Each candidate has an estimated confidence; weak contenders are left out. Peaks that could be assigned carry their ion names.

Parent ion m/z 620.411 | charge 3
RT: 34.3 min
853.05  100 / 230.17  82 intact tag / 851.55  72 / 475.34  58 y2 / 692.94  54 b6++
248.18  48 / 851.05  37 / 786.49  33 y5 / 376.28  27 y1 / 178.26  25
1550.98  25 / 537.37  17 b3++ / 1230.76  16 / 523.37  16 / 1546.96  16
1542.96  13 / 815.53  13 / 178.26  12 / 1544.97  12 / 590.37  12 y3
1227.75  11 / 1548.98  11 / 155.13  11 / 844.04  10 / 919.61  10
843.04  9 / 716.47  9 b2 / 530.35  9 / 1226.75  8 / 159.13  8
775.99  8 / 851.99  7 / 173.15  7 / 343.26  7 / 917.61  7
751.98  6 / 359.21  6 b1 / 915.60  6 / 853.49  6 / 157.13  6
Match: [+229.1629]-EK[+229.1629]K[+229.1629]PVDVK[+229.1629]
Chance of being right: 0.99
Also possible: -
Chemical formula: C74[13C]16H155N15[15N]4O21; Explained intensity: 35%; Bond coverage: 6 of 7; Measured neutral mass: 1858.211 Da; Order not fixed by the main ion series: P4-V5

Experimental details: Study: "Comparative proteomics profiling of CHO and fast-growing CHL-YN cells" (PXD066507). Origin (species): Cricetulus griseus. The study compares the proteomes of antibody-producing Chinese hamster lung (CHL-YN) cells, antibody-producing CHO-K1 cells and Chinese hamster lung tissue. The aim is to find which features of the fast-growing CHL-YN host come from the tissue and which are unique to the cell line. Biological triplicates of each group were TMT10plex-labelled, pooled and fractionated into 24 fractions, so each run holds all groups. The sample: tmt channels: CHO-K1-IgG cells, CHL-YN-IgG cells, lung tissue (triplicates); fraction: 24. The peptides result from digestion with trypsin. Acquisition details: instrument Orbitrap Fusion Lumos, fragmentation HCD.